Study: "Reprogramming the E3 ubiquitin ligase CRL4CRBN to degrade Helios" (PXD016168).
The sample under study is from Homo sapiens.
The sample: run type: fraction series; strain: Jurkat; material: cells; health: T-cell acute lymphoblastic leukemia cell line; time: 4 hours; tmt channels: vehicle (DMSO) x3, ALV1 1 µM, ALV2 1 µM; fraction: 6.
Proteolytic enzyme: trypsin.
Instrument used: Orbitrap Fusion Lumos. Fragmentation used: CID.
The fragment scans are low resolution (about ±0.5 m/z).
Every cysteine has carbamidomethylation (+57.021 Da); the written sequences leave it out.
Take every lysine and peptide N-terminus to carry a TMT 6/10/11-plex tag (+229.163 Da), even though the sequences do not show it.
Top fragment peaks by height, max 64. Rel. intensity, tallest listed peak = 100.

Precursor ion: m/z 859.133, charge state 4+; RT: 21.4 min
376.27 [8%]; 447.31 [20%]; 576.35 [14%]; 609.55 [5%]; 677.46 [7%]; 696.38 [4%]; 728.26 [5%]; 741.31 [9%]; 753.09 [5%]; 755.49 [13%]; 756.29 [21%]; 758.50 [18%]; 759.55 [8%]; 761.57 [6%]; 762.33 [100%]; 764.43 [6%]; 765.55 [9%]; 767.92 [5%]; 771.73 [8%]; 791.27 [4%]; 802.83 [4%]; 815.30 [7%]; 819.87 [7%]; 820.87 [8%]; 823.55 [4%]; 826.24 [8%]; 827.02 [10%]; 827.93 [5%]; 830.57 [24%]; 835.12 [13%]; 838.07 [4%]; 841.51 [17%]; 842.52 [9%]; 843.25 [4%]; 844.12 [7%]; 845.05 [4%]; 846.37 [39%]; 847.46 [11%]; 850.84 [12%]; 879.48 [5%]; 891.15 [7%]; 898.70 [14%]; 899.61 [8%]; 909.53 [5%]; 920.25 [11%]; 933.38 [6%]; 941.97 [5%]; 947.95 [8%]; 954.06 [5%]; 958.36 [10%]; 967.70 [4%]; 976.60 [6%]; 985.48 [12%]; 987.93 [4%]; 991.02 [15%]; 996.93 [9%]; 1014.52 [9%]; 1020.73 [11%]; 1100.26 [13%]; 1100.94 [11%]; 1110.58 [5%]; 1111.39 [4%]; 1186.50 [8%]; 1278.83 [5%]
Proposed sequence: S[+79.9663]PCAGSTSLSHSPGCSSTQGNGENSTEAK
Confidence in the match: 30%
Competing matches: SPCAGSTSLSHS[+79.9663]PGCSSTQGNGENSTEAK, probability 20%; SPCAGS[+79.9663]TSLSHSPGCSSTQGNGENSTEAK, probability 15%; SPCAGSTS[+79.9663]LSHSPGCSSTQGNGENSTEAK, probability 10%
Measured neutral mass: 3432.503 Da
Assigned peaks, assuming the first: y1 376.27 | y2 447.31 | y3 576.35 | y4 677.46 | y5 764.43 | y14^2 819.87 | y18^2 1020.73 | y20^3 755.49 | b15^2 898.70 | b16^2 941.97 | b17^2 985.48 | b19^2 1100.26 | b12^2 or b13-H3PO4^2 741.31 | parent-H3PO4^4 835.12